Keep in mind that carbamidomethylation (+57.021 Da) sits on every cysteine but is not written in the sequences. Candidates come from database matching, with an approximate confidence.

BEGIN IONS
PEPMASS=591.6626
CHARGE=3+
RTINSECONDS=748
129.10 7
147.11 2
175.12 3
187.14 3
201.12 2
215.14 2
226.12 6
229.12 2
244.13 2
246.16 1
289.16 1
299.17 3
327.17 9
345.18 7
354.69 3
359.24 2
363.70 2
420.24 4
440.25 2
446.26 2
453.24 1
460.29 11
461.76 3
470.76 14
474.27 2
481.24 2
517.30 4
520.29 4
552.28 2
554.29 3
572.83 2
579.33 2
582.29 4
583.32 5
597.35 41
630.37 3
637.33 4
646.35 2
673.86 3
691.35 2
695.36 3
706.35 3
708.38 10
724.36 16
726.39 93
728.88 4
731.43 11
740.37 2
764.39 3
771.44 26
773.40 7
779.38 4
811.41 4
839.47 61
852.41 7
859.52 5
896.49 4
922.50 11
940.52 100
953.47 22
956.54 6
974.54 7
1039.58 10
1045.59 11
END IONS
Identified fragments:
- 1045.59: y10
- 731.43: y7
- 129.10: y1-H2O
- 974.54: y9
- 773.40: y15++
- 956.54: y9-H2O
- 859.52: y8
- 517.30: y5
- 728.88: b14++
- 630.37: y6
- 673.86: y13++
- 446.26: y4
- 147.11: y1
- 572.83: y11++
Proposed peptide: VKAQSDVADKTIAEGIK (good, 90%)
Modified residues: none
Calculated mass: 1771.9680 Da
Matched intensity: 12%
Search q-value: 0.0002
Precursor neutral mass: 1771.966 Da
Order not fixed by the main ion series: V1-K2, A3-Q4, S5-D6, G15-I16

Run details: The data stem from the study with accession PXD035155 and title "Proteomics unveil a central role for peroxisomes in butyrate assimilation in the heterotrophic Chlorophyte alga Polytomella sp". Organism(s): Polytomella sp. SAG 198.80. Enzymatic digestion was performed using trypsin. Measured on Q Exactive HF.